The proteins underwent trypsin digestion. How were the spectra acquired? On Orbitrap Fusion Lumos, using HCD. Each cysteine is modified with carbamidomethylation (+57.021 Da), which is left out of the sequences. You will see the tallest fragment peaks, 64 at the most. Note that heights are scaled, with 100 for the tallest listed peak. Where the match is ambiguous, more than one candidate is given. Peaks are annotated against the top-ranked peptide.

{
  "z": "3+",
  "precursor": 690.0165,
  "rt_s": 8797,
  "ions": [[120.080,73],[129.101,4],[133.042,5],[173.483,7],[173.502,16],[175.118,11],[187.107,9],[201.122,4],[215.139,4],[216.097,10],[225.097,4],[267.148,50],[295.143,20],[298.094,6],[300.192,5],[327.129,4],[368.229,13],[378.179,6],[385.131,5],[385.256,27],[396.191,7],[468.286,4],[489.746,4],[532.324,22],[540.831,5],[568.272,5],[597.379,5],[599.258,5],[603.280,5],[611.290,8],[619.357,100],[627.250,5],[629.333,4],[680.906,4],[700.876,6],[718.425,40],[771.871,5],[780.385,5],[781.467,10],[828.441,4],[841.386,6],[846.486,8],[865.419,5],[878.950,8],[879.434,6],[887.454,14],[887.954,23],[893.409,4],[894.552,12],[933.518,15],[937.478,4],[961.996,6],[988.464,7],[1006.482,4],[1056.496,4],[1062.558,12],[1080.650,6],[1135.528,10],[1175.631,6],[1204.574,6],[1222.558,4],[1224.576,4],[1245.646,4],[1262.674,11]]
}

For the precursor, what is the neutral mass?
The m/z less the proton mass (1.00728), all multiplied by 3, is 2067.028 Da.

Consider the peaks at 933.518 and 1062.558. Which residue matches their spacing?
Gap 129.040: glutamate (E), residue mass 129.043.

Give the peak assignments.
175.118,y1
385.256,y3
532.324,y4
619.357,y5
718.425,y6
846.486,y7
933.518,y8
1062.558,y9
1175.631,y10
1262.674,y11
780.385,y13(2+)
887.454,y15(2+)
295.143,b2
396.191,b3
893.409,b7
1006.482,b8
1135.528,b9
568.272,b9(2+)
1222.558,b10
368.229,y3-NH3
1245.646,y11-NH3
771.871,y13-NH3(2+)
878.950,y15-NH3(2+)
378.179,b3-H2O
988.464,b8-H2O
267.148,a2
187.107,VS internal
201.122,SL internal
215.139,TL internal
216.097,SQ internal
225.097,HS internal
298.094,CH internal
385.131,CHS internal
120.080,imm F
133.042,imm C(cam)
887.954,y15(2+) M+1

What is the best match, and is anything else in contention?
FFTLCHSLESQVSFPIR (prob. 0.99)

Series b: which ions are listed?
b2, b3, b7, b8, b9 and b10.